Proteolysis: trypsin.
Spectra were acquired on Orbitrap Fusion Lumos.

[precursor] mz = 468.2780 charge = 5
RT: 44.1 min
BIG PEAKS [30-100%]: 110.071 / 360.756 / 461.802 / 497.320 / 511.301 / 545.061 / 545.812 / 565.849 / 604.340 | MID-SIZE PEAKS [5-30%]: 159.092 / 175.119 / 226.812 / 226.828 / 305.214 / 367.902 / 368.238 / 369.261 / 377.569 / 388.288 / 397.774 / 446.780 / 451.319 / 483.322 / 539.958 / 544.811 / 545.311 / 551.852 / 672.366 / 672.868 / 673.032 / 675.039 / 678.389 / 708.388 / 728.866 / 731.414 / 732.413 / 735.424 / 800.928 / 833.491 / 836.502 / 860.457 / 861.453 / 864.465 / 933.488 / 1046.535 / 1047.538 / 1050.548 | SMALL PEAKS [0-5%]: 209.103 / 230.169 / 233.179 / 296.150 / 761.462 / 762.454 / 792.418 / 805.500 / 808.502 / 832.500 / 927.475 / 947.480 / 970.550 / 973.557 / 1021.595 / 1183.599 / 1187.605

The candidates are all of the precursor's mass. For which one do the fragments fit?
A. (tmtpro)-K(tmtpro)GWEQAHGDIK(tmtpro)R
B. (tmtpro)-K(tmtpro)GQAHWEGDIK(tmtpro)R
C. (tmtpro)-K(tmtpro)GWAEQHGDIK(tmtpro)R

Option: B; peptide: (tmtpro)-K(tmtpro)GQAHWEGDIK(tmtpro)R. Compare the matched b and y ions: 7 for A, 16 for B and 7 for C.

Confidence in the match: 99%
Ion assignments:
y_1 175.12
y_3++ 360.76
y_5++ 446.78
y_6 1021.60
y_6++ 511.30
y_7++ 604.34
y_8++ 672.87
y_9++ 708.39
y_11++ 800.93
b_1++ 369.26
b_2++ 397.77
b_3++ 461.80
b_4++ 497.32
b_5++ 565.85
b_5+++ 377.57
b_9+++ 539.96
y_11-NH3++ 792.42
AH internal 209.10
imm(H) 110.07
imm(W) 159.09
intact tag 305.21